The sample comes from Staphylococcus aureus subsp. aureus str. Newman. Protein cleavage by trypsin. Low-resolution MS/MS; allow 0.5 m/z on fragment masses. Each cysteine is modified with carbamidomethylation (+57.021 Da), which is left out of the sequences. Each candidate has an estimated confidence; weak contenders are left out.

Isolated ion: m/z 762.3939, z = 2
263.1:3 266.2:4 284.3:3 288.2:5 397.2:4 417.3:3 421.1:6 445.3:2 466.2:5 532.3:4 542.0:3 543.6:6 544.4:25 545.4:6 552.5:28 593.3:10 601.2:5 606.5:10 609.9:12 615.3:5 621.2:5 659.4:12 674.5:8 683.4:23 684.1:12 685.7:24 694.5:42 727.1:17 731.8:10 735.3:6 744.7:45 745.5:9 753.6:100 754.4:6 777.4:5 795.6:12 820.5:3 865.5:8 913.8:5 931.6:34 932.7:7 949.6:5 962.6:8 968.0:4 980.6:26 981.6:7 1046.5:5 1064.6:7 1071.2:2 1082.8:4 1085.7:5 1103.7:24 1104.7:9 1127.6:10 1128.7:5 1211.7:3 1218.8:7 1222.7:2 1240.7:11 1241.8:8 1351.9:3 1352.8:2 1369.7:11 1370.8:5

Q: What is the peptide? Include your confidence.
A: ASFDGDK[+8.0142]K[+8.0142]DFLEK[+8.0142] - very strong

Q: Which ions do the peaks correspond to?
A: 753.6 = precursor-H2O++ | 931.6 = y7 | 552.5 = y9++ | 980.6 = b9 | 544.4 = y4 | 685.7 = b12++ | 1103.7 = y9 | 683.4 = y11++ | 727.1 = y12++ | 795.6 = y6 | 609.9 = y10++ | 659.4 = y5 | 1369.7 = b12 | 1240.7 = b11 | 1127.6 = b10 | 593.3 = b6 | 1104.7 = y9 isotope | 1241.8 = b11 isotope | 962.6 = b9-H2O | 674.5 = y11-H2O++ | 865.5 = b8 | 981.6 = b9 isotope | 932.7 = y7 isotope | 1218.8 = y10 | 545.4 = y4 isotope | 421.1 = b4 | 777.4 = y6-H2O | 1370.8 = b12 isotope | 288.2 = b3-H2O | 1128.7 = b10 isotope | 1085.7 = y9-H2O | 397.2 = y3 | 266.2 = y2-H2O | 284.3 = y2 | 1222.7 = b11-H2O

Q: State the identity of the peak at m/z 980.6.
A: m/z 980.6 = b9; the first 9 residues (ASFDGDKKD), charge 1+.

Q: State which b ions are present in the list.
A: b4, b6, b8, b9, b10, b11 and b12.